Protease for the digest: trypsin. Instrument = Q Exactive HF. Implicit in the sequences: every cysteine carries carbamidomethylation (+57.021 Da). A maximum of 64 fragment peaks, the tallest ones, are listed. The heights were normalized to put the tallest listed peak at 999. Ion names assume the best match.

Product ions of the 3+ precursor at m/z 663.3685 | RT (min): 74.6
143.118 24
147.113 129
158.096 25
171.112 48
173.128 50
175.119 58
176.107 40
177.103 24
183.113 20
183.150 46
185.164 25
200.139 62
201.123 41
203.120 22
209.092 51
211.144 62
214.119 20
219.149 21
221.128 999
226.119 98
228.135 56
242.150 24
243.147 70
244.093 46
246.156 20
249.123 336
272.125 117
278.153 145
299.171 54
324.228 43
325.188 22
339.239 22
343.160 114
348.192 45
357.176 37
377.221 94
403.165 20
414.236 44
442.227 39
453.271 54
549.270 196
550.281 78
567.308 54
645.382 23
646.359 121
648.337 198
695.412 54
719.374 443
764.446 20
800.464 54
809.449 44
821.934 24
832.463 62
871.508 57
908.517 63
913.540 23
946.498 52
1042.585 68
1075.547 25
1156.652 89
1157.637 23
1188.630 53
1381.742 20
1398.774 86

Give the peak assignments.
143.118 is internal-AV-CO, 147.113 is y1, 171.112 is internal-AV, 183.150 is internal-PL-CO, 200.139 is internal-NI-CO, 211.144 is internal-PL, 214.119 is internal-VN, 221.128 is a2, 228.135 is internal-NI, 243.147 is internal-NK, 244.093 is internal-EN, 249.123 is b2, 272.125 is internal-VGD, 278.153 is y2, 299.171 is internal-NIA, 324.228 is internal-PLL, 339.239 is internal-KPL, 343.160 is internal-AVGD, 348.192 is b3, 357.176 is internal-LEN, 377.221 is y3, 403.165 is internal-GDVM, 453.271 is internal-PLLE, 549.270 is y5, 648.337 is y6, 719.374 is y7, 800.464 is b7, 832.463 is y8, 913.540 is b8, 946.498 is y9, 1042.585 is b9, 1075.547 is y10, 1188.630 is y11, 1381.742 is y13-NH3, 1398.774 is y13

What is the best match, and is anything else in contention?
- TFVNKPLLENIAVGDVMK | 99%

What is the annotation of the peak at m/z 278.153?
Ion y2 is the peak at m/z 278.153: the last 2 residues (MK), charge 1+.

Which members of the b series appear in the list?
b2, b3, b7, b8 and b9.